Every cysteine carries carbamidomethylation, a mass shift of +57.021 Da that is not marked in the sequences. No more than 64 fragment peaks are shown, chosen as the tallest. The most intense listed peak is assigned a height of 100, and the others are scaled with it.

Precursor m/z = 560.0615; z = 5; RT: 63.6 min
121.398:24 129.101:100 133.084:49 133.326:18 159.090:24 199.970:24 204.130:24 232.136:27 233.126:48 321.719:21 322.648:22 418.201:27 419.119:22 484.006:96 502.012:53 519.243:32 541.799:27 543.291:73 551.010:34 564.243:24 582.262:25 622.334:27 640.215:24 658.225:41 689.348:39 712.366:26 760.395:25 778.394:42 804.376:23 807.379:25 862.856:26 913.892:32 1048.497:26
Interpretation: KQNNNIPYTDEMYHMIKEENER
How sure: uncertain, 60%
Precursor neutral mass: 2795.271 Da
Assigned peaks: y3 at 418.201 | b5-NH3 at 582.262 | b6 at 712.366 | y6 at 804.376 | y8 at 1048.497

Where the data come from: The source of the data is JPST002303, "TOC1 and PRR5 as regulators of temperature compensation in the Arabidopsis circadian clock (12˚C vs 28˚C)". Species sampled: Arabidopsis thaliana. Peptides were produced with trypsin as the protease. Spectra were acquired by HCD fragmentation; the instrument was Orbitrap Exploris 480.